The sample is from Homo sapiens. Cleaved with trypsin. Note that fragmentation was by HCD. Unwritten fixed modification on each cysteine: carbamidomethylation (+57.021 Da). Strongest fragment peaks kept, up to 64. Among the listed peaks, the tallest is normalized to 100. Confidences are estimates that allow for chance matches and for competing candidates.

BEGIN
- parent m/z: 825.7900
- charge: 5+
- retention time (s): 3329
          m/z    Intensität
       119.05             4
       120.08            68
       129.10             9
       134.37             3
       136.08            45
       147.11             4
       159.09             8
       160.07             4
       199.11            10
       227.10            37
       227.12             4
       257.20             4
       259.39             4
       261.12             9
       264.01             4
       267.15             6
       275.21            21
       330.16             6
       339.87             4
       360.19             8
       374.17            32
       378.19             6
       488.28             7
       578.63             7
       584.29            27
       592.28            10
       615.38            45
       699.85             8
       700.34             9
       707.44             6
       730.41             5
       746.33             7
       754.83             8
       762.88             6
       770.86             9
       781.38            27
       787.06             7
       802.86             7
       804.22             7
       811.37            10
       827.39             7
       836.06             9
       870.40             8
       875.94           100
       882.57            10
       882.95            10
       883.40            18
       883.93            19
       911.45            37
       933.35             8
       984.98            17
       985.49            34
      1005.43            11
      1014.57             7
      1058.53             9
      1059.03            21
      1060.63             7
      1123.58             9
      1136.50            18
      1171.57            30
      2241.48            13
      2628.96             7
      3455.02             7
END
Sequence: YPVKPEEM[+15.9949]DWSELYPEFFAPLTQNQSHDDPKDKK - highly likely
Mods: oxidation on M8 | Elemental formula: C187H270N44O60S | Error: -0.3 ppm | Explained intensity: 71% | Bonds covered: 13 of 33 | Protein: tRNA (guanine-N(7)-)-methyltransferase (METTL1, Q9UBP6) | Residues: 37-70 | Precursor neutral mass: 4123.914 Da | Order not fixed by the main ion series: Y1-P2, P5-Y14, P15-E16, P20-L21, T22-D28, P30-D32
Labelled peaks: [(120.08, "immonium F"), (129.10, "y1-H2O"), (136.08, "immonium Y"), (147.11, "y1"), (159.09, "immonium W"), (199.11, "internal-PE-CO"), (227.10, "internal-PE"), (257.20, "y2-H2O"), (261.12, "b2"), (275.21, "y2"), (360.19, "b3"), (374.17, "internal-PEF"), (488.28, "b4"), (584.29, "y15^3+"), (592.28, "internal-PEFFA"), (615.38, "y5"), (730.41, "y6"), (770.86, "y13^2+"), (781.38, "y20^3+"), (875.94, "y15^2+"), (883.40, "b14-H2O^2+"), (911.45, "y16^2+"), (984.98, "y17^2+"), (985.49, "y17^2+ isotope"), (1005.43, "b16^2+"), (1058.53, "y18^2+"), (1059.03, "y18^2+ isotope"), (1171.57, "y20^2+")]